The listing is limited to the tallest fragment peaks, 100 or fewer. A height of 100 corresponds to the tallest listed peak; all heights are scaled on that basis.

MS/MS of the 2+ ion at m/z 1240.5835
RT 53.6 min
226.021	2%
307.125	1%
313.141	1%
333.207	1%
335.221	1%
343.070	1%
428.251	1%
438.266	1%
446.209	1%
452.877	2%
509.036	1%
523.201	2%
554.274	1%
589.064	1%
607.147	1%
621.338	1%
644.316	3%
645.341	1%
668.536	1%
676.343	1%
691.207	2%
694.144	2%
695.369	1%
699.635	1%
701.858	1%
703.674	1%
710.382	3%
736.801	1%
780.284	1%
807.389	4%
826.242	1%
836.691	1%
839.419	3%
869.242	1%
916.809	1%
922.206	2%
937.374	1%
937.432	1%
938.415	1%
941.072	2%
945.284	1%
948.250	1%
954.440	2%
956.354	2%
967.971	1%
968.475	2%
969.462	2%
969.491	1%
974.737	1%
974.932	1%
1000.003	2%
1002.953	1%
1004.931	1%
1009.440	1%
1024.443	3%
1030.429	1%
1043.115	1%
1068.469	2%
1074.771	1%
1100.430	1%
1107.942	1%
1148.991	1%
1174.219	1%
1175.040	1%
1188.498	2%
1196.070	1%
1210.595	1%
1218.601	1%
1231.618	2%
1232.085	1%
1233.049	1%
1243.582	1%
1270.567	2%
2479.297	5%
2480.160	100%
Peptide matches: {"VTNLTDYGC[+57.0215]FVEIEEGVEGLVH": 0.90}
Calculated mass: 2479.1577 Da | Matched intensity: 59% | Protein match: Small ribosomal subunit protein bS1 (rpsA, P0AG69) | Protein positions: 284-305 | Species: Escherichia coli | Observed mass: 2479.152 Da | Cleavage: one end was not made by the enzyme | Order not fixed by the main ion series: V1-L4, T5-D6, G8-C9, F10-V11, E12-I13, G16-H22
Explained peaks:
710.382  y7
839.419  y8
968.475  y9
1210.595  y11
428.251  b4
644.316  b6
807.389  b7
1024.443  b9
1270.567  b11
1232.085  parent-17^2
2480.160  parent

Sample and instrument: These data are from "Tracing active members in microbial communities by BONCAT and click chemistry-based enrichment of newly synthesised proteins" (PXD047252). The study's record names Saccharomyces cerevisiae and Escherichia coli str. K-12 substr. W3110. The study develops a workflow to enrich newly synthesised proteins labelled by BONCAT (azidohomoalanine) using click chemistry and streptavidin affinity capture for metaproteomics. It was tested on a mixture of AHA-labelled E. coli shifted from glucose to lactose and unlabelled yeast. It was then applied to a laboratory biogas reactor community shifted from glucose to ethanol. Experimental condition: extract: newly synthesised protein eluate (amino acid-blocked streptavidin beads). Proteins were subjected to digestion with trypsin. The instrument was Bruker Daltonics timsTOF series.